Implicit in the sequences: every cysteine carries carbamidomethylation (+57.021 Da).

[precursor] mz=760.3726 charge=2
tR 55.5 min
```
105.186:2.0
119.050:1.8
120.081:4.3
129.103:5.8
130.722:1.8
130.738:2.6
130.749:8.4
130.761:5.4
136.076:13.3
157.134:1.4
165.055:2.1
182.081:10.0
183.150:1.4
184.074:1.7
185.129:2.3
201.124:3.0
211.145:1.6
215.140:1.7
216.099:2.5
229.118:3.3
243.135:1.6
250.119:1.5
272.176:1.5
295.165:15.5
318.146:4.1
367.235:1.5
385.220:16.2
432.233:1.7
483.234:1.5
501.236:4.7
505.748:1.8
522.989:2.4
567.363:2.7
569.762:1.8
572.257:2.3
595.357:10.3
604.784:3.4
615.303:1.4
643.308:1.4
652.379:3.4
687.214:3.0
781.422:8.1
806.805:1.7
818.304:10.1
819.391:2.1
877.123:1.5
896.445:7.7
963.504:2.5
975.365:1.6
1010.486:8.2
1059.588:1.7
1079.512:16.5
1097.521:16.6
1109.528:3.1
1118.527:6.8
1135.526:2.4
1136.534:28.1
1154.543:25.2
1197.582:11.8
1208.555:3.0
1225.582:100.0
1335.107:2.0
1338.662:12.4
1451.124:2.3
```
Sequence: RVEPLGEDNSGALY - near certain, 99%
Mods: none
Formula: C65H102N18O24
Precursor mass error: -0.5 ppm
Intensity explained: 76%
Bonds covered: 10 of 13
Protein's organism: Homo sapiens
Precursor neutral mass: 1518.731 Da
Ions assigned: y1 (182.08), y2 (295.17), y11 (1135.53), b3 (385.22), b5 (595.36), b6 (652.38), b7 (781.42), b8 (896.45), b9 (1010.49), b9^2 (505.75), b10 (1097.52), b11 (1154.54), b12 (1225.58), b13 (1338.66), b10-H2O (1079.51), b11-H2O (1136.53), b12-NH3 (1208.56), b12-NH3^2 (604.78), a5 (567.36), a12 (1197.58), int(AL-CO) (157.13), int(PL-CO) (183.15), int(AL) (185.13), int(VE-CO) (201.12), int(PL) (211.15), int(SGA) (216.10), int(VE) (229.12), immonium Y (136.08)

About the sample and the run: organism=Homo sapiens. Proteolytic digestion was not part of the sample preparation. Tandem mass spectra were obtained on Q Exactive HF.